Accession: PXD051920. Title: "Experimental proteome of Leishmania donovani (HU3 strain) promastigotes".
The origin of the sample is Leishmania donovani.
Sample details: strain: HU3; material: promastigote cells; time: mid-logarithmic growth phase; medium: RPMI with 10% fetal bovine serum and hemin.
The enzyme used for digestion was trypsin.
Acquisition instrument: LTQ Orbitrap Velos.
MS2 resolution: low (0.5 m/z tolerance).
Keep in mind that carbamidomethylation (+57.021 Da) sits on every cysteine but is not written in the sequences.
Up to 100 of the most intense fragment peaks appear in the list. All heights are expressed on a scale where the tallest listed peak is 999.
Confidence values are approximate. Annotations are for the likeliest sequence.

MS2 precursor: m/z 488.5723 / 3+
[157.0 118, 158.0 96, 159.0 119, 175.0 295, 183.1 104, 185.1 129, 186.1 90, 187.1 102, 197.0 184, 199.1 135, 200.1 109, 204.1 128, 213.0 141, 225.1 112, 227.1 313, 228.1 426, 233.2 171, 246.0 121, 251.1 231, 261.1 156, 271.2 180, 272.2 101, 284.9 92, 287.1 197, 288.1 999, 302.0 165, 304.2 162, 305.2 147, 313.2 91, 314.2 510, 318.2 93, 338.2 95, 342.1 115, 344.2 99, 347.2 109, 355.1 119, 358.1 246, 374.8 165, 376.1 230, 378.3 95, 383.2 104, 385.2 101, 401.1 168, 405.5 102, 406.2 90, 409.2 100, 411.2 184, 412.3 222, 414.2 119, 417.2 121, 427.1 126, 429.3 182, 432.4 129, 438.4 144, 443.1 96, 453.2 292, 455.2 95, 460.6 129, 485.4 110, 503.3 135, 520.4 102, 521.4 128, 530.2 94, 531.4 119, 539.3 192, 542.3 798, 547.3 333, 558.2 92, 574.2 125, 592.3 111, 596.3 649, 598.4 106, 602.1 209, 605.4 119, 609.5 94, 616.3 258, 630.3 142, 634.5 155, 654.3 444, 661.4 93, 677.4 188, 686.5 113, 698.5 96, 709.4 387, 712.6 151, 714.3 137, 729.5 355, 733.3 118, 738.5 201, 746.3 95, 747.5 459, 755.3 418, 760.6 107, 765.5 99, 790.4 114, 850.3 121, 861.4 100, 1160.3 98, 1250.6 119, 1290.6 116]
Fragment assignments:
mz,ion
204.1,y2
305.2,y3
376.1,y4
539.3,y5
654.3,y6
755.3,y7
378.3,y7++
251.1,b2
411.2,b3
596.3,b5
709.4,b6
355.1,b6++
187.1,y2-NH3
287.1,y3-H2O
288.1,y3-NH3
Peptide candidates:
1) HLCGQLTDYATGK 99%
Modified residues: only the fixed ones
Molecular formula: C62H98N18O21S
Calculated monoisotopic mass: 1462.6875 Da
Mass error: +5.2 ppm
Explained intensity: 25%
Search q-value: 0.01
Measured neutral mass: 1462.695 Da
Order not shown by the fragments: H1-L2, G4-Q5, G12-K13